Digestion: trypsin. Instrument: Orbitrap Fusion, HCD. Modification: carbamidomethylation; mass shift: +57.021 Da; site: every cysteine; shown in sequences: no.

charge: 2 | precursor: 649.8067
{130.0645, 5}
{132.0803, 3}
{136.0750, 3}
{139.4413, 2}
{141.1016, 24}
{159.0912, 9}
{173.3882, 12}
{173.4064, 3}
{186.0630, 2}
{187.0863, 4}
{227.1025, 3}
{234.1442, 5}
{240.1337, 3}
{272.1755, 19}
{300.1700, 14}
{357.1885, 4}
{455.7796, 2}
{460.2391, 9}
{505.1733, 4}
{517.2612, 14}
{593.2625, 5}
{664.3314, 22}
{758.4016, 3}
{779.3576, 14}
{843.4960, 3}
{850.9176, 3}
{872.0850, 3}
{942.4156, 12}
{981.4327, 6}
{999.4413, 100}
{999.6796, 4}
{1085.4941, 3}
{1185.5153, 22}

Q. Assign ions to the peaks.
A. 234.14 y2, 460.24 y4, 517.26 y5, 664.33 y6, 779.36 y7, 942.42 y8, 999.44 y9, 1185.52 y10, 593.26 y10²⁺, 300.17 b2, 357.19 b3, 981.43 y9-H2O, 272.18 a2, 227.10 int. PE, 136.08 Y immonium, 159.09 W immonium

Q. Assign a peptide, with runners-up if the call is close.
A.
* IWGYDFGPESK - very high, 99%

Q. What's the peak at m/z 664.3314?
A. The peak at m/z 664.3314 is the ion y6, which here means the last 6 residues (FGPESK), charge 1+.

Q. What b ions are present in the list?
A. b2 and b3.

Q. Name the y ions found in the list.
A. y2, y4, y5, y6, y7, y8, y9 and y10.

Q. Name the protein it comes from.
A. Response regulator MprA (mprA, A0A0D8FVA1), residues 187 to 197.